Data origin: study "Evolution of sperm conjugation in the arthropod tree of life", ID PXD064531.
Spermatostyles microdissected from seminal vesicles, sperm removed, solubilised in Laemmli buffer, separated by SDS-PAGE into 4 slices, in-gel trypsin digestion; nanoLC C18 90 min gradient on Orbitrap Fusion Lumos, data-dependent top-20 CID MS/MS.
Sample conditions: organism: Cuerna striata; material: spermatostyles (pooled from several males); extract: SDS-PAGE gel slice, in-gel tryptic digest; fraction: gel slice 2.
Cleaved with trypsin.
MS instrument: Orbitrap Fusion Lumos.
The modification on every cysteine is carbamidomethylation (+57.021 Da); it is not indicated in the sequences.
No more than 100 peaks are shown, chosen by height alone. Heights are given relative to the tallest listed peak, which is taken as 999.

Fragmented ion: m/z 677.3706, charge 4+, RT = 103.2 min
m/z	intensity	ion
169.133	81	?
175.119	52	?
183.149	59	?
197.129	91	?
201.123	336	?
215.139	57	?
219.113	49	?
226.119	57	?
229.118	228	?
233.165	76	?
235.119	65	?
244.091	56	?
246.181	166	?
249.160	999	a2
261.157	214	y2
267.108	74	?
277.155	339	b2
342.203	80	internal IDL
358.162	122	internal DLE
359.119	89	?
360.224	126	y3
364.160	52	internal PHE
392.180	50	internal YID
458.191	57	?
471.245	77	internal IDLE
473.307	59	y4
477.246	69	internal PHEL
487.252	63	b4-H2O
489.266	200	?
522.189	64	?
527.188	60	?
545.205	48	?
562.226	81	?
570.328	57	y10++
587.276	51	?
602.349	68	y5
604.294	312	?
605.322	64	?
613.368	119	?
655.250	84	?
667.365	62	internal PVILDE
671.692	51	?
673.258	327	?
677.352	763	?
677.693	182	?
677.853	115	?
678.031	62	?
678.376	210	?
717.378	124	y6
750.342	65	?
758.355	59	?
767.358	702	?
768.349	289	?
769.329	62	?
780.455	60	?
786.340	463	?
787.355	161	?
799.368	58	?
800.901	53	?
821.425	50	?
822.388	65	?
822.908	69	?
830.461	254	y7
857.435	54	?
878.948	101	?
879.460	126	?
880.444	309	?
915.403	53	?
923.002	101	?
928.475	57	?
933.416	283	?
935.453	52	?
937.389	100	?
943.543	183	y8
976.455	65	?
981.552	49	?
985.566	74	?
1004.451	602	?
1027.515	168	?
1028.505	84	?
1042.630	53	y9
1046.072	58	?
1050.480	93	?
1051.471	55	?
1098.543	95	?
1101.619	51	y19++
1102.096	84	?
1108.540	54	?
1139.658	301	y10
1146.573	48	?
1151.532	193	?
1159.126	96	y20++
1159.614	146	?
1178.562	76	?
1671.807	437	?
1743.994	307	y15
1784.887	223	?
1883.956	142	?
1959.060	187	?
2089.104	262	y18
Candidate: LYIDLEDTPHELKPVILDEIVNK (0.99)
Mods: none
Chemical formula: C124H200N28O39
Precursor mass error: +0.2 ppm
Share of listed intensity explained: 28%
Cleavages seen: 14 of 22
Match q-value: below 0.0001
Protein: Dynein heavy chain linker domain-containing protein (g.36593, A0A1B6EJZ7)
Residues: 403-425
Neutral mass: 2705.453 Da